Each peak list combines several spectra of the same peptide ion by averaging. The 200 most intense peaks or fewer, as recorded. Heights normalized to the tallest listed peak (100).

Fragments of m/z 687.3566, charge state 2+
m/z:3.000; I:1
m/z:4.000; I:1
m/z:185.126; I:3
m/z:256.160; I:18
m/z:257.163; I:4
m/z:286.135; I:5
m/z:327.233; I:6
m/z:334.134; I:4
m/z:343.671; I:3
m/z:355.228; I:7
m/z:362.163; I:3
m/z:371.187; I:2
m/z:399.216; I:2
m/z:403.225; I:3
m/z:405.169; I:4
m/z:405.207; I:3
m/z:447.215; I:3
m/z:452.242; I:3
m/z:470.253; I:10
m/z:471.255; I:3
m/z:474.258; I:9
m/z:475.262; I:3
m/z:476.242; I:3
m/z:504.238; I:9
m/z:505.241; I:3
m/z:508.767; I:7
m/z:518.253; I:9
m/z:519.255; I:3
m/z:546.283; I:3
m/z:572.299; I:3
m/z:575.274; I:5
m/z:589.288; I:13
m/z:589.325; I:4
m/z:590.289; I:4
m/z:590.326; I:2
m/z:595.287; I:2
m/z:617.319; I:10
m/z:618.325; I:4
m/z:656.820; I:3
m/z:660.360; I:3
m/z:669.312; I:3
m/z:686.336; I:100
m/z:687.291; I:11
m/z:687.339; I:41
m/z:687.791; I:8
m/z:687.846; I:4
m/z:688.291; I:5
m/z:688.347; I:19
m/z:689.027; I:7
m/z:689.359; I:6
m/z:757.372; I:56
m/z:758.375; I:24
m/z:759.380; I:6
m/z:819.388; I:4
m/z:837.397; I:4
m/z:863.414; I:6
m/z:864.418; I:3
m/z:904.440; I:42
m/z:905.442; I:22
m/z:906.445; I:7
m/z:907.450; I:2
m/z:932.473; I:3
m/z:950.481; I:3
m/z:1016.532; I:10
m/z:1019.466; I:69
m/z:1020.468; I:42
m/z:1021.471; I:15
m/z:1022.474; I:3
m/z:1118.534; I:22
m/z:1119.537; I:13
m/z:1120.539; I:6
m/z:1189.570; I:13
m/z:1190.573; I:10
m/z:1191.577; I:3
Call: ALAVDFAPDAEVR
Match confidence: 99%
Other candidates: n/a
Modified residues: none; Formula: C61H96N16O20; Intensity explained: 67%; Cleavages seen: 9 of 12; Order not shown by the fragments: A1-L2, E11-R13
Labelled peaks: 185.126 (b2) | 256.160 (b3) | 257.163 (b3 M+1) | 286.135 (int AVD) | 327.233 (a4) | 334.134 (int DFA) | 343.671 (y6 2+) | 355.228 (b4) | 362.163 (int VDF) | 399.216 (int LAVD) | 403.225 (y3) | 452.242 (b5-H2O) | 470.253 (b5) | 471.255 (b5 M+1) | 474.258 (y4) | 475.262 (y4 M+1) | 589.288 (y5) | 589.325 (a6) | 590.289 (y5 M+1) | 590.326 (a6 M+1) | 595.287 (y11 2+) | 617.319 (b6) | 618.325 (b6 M+1) | 669.312 (y6-NH3) | 687.339 (parent 2+) | 687.846 (parent 2+ M+1) | 757.372 (y7) | 758.375 (y7 M+1) | 759.380 (y7 M+2) | 904.440 (y8) | 905.442 (y8 M+1) | 906.445 (y8 M+2) | 907.450 (y8 M+3) | 1019.466 (y9) | 1020.468 (y9 M+1) | 1021.471 (y9 M+2) | 1022.474 (y9 M+3) | 1118.534 (y10) | 1119.537 (y10 M+1) | 1120.539 (y10 M+2) | 1189.570 (y11) | 1190.573 (y11 M+1) | 1191.577 (y11 M+2)

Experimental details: The sample was taken from Zea mays. Fragmentation mode: CID.